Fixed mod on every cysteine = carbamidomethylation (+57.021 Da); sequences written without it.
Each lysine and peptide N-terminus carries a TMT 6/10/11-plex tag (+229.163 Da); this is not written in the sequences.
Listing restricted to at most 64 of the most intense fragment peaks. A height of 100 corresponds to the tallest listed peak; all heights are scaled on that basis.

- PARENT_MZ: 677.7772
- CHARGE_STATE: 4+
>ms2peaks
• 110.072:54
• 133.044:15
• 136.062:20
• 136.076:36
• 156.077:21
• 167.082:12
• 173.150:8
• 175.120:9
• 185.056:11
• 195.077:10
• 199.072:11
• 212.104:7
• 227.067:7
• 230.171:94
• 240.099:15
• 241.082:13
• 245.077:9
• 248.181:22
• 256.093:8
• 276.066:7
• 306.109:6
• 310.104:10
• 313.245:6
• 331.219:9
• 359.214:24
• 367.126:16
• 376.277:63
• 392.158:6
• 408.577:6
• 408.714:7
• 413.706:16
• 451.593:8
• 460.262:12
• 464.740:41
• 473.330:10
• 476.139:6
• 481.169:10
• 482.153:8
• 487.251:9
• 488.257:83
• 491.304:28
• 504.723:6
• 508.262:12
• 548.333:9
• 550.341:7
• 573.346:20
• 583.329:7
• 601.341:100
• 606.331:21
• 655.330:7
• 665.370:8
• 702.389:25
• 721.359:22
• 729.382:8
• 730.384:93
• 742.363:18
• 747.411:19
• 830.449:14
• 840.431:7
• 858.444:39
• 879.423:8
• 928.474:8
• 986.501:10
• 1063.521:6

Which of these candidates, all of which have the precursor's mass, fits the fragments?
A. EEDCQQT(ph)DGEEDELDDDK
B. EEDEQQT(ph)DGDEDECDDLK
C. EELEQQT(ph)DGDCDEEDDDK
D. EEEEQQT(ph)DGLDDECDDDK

The answer is C. Compare the matched b and y ions: 6 for A, 4 for B, 10 for C and 6 for D.

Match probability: 0.99
Peak labels: 376.277 is y1, 491.304 is y2, 606.331 is y3, 721.359 is y4, 359.214 is b1, 488.257 is b2, 601.341 is b3, 730.384 is b4, 858.444 is b5, 986.501 is b6, 583.329 is b3-18, 840.431 is b5-18, 331.219 is a1, 460.262 is a2, 573.346 is a3, 702.389 is a4, 830.449 is a5, 227.067 is internal-DE-18, 245.077 is internal-DE, 276.066 is internal-DC, 133.044 is immonium C(cam), 230.171 is intact tag